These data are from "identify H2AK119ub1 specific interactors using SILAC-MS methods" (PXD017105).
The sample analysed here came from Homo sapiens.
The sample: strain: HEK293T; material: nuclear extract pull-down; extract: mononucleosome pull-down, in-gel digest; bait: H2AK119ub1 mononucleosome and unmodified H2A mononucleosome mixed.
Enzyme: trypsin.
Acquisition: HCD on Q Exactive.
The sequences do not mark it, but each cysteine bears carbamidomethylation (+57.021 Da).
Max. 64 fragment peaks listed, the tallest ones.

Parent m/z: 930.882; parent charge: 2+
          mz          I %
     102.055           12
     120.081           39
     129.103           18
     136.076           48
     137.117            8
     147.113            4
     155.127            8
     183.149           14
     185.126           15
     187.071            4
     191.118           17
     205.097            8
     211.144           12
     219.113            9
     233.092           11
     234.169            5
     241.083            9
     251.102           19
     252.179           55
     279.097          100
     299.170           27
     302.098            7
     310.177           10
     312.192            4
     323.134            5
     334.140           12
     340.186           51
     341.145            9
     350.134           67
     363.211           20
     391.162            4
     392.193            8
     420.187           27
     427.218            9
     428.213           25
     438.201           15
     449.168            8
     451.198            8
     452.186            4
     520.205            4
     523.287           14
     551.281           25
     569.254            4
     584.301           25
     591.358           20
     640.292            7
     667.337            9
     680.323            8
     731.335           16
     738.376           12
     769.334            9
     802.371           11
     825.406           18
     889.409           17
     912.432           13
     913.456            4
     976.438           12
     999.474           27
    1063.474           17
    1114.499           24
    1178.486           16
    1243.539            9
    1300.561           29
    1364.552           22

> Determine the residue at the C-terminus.
R, that is, arginine.

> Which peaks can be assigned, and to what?
* 102.055 = immonium E
* 120.081 = immonium F
* 136.076 = immonium Y
* 185.126 = y1+
* 187.071 = internal DA
* 191.118 = internal AF-CO
* 205.097 = internal FG
* 219.113 = internal AF
* 251.102 = a2+
* 279.097 = b2+
* 299.170 = y2+
* 302.098 = internal GED
* 334.140 = internal DAF
* 350.134 = b3+
* 391.162 = internal DAFG
* 428.213 = y3+
* 449.168 = internal FGED
* 584.301 = y5+
* 667.337 = y6-CH4SO+
* 731.335 = y6+
* 738.376 = y7-CH4SO+
* 802.371 = y7+
* 825.406 = y8-CH4SO+
* 889.409 = y8+
* 976.438 = y9+
* 999.474 = y10-CH4SO+
* 1063.474 = y10+
* 1114.499 = y11-CH4SO+
* 1178.486 = y11+
* 1243.539 = y12-CH4SO+
* 1300.561 = y13-CH4SO+
* 1364.552 = y13+

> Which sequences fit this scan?
#1 YDAFGEDSSSAM[+15.9949]GVENR[+10.0083] | very high

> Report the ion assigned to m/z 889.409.
The peak at m/z 889.409 belongs to y8+, i.e. the last 8 residues (SAMGVENR), charge 1+.

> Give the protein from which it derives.
Nucleolar protein 58 (NOP58, Q9Y2X3), residues 372 to 388.